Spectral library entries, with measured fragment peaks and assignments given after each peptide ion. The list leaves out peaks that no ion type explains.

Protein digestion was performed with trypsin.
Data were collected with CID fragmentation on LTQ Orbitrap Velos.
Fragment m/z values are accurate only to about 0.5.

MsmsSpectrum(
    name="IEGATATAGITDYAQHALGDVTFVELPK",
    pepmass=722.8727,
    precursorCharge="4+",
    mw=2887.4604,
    ions=[(357.3, 8, "y3"), (417.4, 10, "y7++"), (486.3, 9, "y4"), (585.5, 23, "y5"), (586.5, 11, "y5 M+1"), (659.5, 8, "b14-H2O++"), (732.6, 29, "y6 or b15++"), (772.3, 14, "b9"), (801.1, 19, "b16++"), (833.6, 93, "y7"), (834.6, 30, "y7 M+1"), (836.7, 54, "b17++"), (883.1, 36, "y26+++"), (893.2, 37, "b18++"), (921.8, 9, "b19++"), (952.3, 13, "y17++"), (979.3, 100, "b20++"), (1003.0, 29, "y18++"), (1028.9, 27, "b21++"), (1029.6, 10, "y9-H2O"), (1087.7, 8, "y20++ or y10-NH3"), (1104.7, 19, "y10"), (1105.7, 7, "y10 M+1"), (1267.1, 10, "b25++")]
)
Estimated confidence: 99%

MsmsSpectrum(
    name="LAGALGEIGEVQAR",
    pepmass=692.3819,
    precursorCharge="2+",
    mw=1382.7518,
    ions=[(313.1, 11, "b4"), (374.3, 20, "y3"), (398.4, 14, "a5"), (426.3, 16, "b5"), (473.4, 16, "y4"), (483.3, 9, "b6"), (536.5, 7, "y10++"), (594.4, 10, "b7-H2O"), (600.4, 12, "y12++"), (602.4, 20, "y5"), (603.5, 7, "y5 M+1"), (612.3, 36, "b7"), (659.4, 100, "y6"), (660.4, 35, "y6 M+1"), (683.3, 36, "precursor-H2O++"), (707.5, 11, "b8-H2O"), (725.4, 34, "b8"), (764.5, 10, "b9-H2O"), (772.5, 56, "y7"), (773.6, 22, "y7 M+1"), (893.6, 10, "b10-H2O"), (901.7, 22, "y8"), (902.5, 8, "y8 M+1"), (911.7, 15, "b10"), (958.5, 100, "y9"), (959.7, 41, "y9 M+1"), (1010.7, 10, "b11"), (1011.7, 7, "b11 M+1"), (1071.7, 25, "y10"), (1072.7, 12, "y10 M+1"), (1209.8, 6, "b13")]
)
Estimated confidence: 99%

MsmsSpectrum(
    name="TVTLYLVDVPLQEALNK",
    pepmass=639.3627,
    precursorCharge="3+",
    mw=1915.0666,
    ions=[(374.2, 5, "y3"), (453.3, 6, "b8++"), (456.9, 100, "y8++"), (493.9, 7, "b9-H2O++"), (502.9, 18, "b9++"), (506.5, 14, "y9++"), (551.5, 5, "b10++"), (564.1, 14, "y10++"), (574.4, 8, "y5"), (578.4, 6, "b5"), (613.6, 30, "y11++"), (670.1, 10, "y12++"), (673.4, 12, "b6-H2O"), (691.4, 14, "b6"), (692.5, 5, "b6 M+1"), (702.5, 15, "y6"), (703.6, 5, "y6 M+1"), (751.7, 18, "y13++"), (763.0, 5, "b14-H2O++"), (790.5, 15, "b7"), (791.6, 5, "b7 M+1"), (828.7, 16, "b15++"), (858.8, 90, "y15++"), (905.5, 42, "b8"), (906.5, 17, "b8 M+1"), (912.6, 74, "y8"), (913.6, 33, "y8 M+1"), (986.6, 19, "b9-H2O"), (987.7, 8, "b9-H2O M+1"), (1004.7, 19, "b9"), (1005.6, 9, "b9 M+1"), (1126.7, 8, "y10"), (1127.7, 6, "y10 M+1")]
)
Estimated confidence: 99%

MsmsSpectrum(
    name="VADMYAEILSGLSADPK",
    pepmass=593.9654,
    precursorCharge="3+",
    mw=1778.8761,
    ions=[(244.1, 52, "y2"), (359.2, 43, "y3"), (387.7, 15, "y8++"), (430.2, 51, "y4"), (431.3, 12, "y4 M+1"), (444.1, 20, "y9++"), (447.3, 30, "b8++"), (503.9, 90, "b9++"), (517.3, 77, "y5"), (518.3, 21, "y5 M+1"), (547.4, 94, "b10++"), (565.6, 14, "y11++"), (580.3, 17, "b5"), (630.4, 30, "y6"), (631.4, 11, "y6 M+1"), (632.5, 59, "b12++"), (651.3, 16, "b6"), (676.1, 75, "b13++"), (687.4, 95, "y7"), (688.4, 32, "y7 M+1"), (702.5, 100, "b14-H2O++"), (711.7, 21, "b14++"), (760.0, 42, "b15-H2O++"), (769.0, 22, "b15++"), (774.4, 92, "y8"), (775.4, 26, "y8 M+1"), (780.3, 56, "b7"), (781.3, 20, "b7 M+1"), (805.5, 32, "y15++"), (887.6, 16, "y9"), (893.4, 88, "b8"), (894.4, 26, "b8 M+1"), (1006.5, 32, "b9"), (1007.5, 13, "b9 M+1"), (1132.5, 19, "b11-H2O"), (1150.6, 18, "b11"), (1151.7, 12, "b11 M+1")]
)
Estimated confidence: 99%

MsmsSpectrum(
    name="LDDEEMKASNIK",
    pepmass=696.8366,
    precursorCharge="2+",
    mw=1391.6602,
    ions=[(344.1, 4, "b3"), (374.1, 7, "y3"), (461.2, 17, "y4 or y8++"), (516.4, 14, "y9-H2O++"), (525.4, 19, "y9++"), (532.3, 28, "y5"), (533.3, 5, "y5 M+1"), (583.0, 100, "y10++"), (602.3, 6, "b5"), (640.5, 29, "y11++"), (660.5, 20, "y6"), (661.5, 9, "y6 M+1"), (688.1, 32, "precursor-H2O++"), (733.3, 6, "b6"), (774.4, 3, "y7-NH3"), (791.5, 29, "y7"), (792.6, 10, "y7 M+1"), (861.4, 3, "b7"), (902.6, 3, "y8-H2O"), (914.4, 3, "b8-H2O"), (920.5, 16, "y8"), (921.6, 8, "y8 M+1"), (932.4, 11, "b8"), (933.4, 4, "b8 M+1"), (1049.7, 3, "y9"), (1133.5, 7, "b10"), (1134.5, 4, "b10 M+1"), (1164.7, 4, "y10"), (1246.6, 9, "b11"), (1247.7, 7, "b11 M+1")]
)
Estimated confidence: 99%

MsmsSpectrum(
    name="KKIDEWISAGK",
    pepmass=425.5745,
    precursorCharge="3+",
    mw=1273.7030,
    ions=[(238.2, 8, "y5++"), (275.2, 8, "y3"), (331.3, 12, "y6++"), (362.2, 100, "y4"), (363.3, 19, "y4 M+1"), (386.9, 33, "y7-H2O++"), (400.9, 28, "b6++"), (448.7, 21, "b7-NH3++ or b7-H2O++"), (457.5, 34, "b7++"), (475.3, 57, "y5"), (476.4, 9, "y5 M+1"), (485.3, 9, "b4"), (573.9, 16, "y10++"), (614.4, 7, "b5"), (661.4, 9, "y6"), (800.5, 9, "b6")]
)
Estimated confidence: 99%